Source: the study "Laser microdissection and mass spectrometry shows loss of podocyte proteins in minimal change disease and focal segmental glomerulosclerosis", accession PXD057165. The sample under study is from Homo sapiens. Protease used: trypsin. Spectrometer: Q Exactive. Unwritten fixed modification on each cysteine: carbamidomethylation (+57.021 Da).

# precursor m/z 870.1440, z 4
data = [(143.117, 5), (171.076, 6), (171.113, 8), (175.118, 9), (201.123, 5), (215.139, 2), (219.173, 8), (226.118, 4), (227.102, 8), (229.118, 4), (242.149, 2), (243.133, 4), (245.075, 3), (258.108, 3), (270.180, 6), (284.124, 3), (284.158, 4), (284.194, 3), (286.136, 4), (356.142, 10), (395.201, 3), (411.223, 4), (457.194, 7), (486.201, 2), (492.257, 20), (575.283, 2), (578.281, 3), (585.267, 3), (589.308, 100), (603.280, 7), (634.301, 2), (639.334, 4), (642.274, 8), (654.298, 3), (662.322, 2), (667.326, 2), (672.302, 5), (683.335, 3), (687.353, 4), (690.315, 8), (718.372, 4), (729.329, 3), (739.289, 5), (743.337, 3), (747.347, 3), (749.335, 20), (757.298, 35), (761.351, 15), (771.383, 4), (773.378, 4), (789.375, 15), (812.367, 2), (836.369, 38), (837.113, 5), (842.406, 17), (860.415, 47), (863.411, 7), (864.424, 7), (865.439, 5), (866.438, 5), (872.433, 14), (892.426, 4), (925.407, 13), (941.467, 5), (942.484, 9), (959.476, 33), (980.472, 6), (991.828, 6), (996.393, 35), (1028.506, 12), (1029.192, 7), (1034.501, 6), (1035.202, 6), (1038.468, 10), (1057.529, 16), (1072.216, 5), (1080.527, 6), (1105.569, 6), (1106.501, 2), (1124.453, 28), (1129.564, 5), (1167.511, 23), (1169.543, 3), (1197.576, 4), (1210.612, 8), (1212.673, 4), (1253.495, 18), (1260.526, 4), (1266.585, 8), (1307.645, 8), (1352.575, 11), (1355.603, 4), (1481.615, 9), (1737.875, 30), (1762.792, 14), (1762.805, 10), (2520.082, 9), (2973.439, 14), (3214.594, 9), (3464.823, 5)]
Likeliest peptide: VSGISMDVAVPEETGQDPALEVEQCSCPPGYR
Confidence in the match: 99%
Modified residues: only the fixed ones | Formula: C145H229N39O54S3 | Monoisotopic mass: 3476.5534 Da | Precursor mass error: -1.9 ppm | Backbone bonds with an ion: 17 of 31 | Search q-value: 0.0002 | Residues whose order the peaks leave open: V1-M6, P11-D17, P18-L20, G30-Y31
Peak labels: 143.117 = internal-GI-CO | 171.113 = internal-GI | 175.118 = y1 | 201.123 = internal-IS | 215.139 = internal-LE-CO | 226.118 = b3-H2O | 227.102 = internal-PE | 229.118 = internal-EV | 243.133 = internal-LE | 258.108 = internal-EQ | 270.180 = internal-VAV | 284.124 = internal-DPA | 286.136 = internal-DVA | 356.142 = internal-PEE | 395.201 = y3 | 411.223 = internal-PALE | 457.194 = internal-PEET | 492.257 = y4 | 575.283 = b6 | 589.308 = y5 | 639.334 = internal-PALEVE | 642.274 = internal-PEETGQ | 672.302 = b7-H2O | 690.315 = b7 | 749.335 = y6 | 771.383 = b8-H2O | 789.375 = b8 | 836.369 = y7 | 842.406 = b9-H2O | 860.415 = b9 | 941.467 = b10-H2O | 959.476 = b10 | 996.393 = y8 | 1124.453 = y9 | 1253.495 = y10 | 1352.575 = y11 | 1481.615 = y12 | 1762.792 = y15